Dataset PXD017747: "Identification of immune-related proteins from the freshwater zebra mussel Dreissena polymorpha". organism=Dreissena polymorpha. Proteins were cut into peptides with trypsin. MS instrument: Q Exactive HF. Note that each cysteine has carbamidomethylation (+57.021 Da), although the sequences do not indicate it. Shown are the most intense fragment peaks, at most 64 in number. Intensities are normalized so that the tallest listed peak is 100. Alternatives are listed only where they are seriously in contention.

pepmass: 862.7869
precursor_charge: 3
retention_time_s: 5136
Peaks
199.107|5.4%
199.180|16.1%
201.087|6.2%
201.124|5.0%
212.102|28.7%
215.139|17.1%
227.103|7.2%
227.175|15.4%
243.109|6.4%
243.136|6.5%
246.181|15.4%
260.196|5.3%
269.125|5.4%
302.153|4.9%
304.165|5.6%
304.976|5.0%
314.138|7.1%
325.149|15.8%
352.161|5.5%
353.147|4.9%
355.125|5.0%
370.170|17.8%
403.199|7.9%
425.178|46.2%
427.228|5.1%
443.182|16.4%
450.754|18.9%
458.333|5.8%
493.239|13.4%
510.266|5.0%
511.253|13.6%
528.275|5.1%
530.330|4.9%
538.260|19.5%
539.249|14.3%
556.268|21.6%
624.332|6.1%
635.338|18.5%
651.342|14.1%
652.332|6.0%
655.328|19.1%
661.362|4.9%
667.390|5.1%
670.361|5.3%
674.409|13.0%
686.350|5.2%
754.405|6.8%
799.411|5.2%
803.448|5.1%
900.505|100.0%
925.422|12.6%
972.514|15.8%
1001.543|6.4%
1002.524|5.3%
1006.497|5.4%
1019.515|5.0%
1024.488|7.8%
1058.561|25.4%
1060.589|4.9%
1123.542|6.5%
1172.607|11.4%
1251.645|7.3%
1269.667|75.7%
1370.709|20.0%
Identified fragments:
* 246.181 = y2
* 458.333 = y4
* 674.409 = y6
* 803.448 = y7
* 900.505 = y8
* 450.754 = y8^2+
* 1001.543 = y9
* 1058.561 = y10
* 1172.607 = y11
* 1269.667 = y12
* 635.338 = y12^2+
* 1370.709 = y13
* 201.087 = b2
* 443.182 = b5
* 556.268 = b6
* 972.514 = b10
* 1251.645 = y12-H2O
* 355.125 = b4-NH3
* 425.178 = b5-H2O
* 538.260 = b6-H2O
* 539.249 = b6-NH3
* 651.342 = b7-H2O
* 652.332 = b7-NH3
* 799.411 = b8-NH3
* 528.275 = a6
* 199.107 = int. TP
* 199.180 = int. IL-CO
* 212.102 = int. PN
* 215.139 = int. IT
* 227.103 = int. PE
* 227.175 = int. IL
* 243.109 = int. AGN
* 243.136 = int. EL
* 269.125 = int. PNG
* 302.153 = int. GMI
* 304.165 = int. FVG
* 370.170 = int. TPNG
* 403.199 = int. GMIT
* 655.328 = int. PESELV
Putative IDs:
- EAGNAILFVGMITPNGTPESELVVK [very strong, 99%]
Modified residues: none
Chemical formula: C115H188N28O37S
Calculated monoisotopic mass: 2585.3411 Da
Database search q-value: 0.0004
From protein: Filamin-A (DPMN_032751, A0A9D4RKE0)
Residues: 786-810
Taxon: Dreissena polymorpha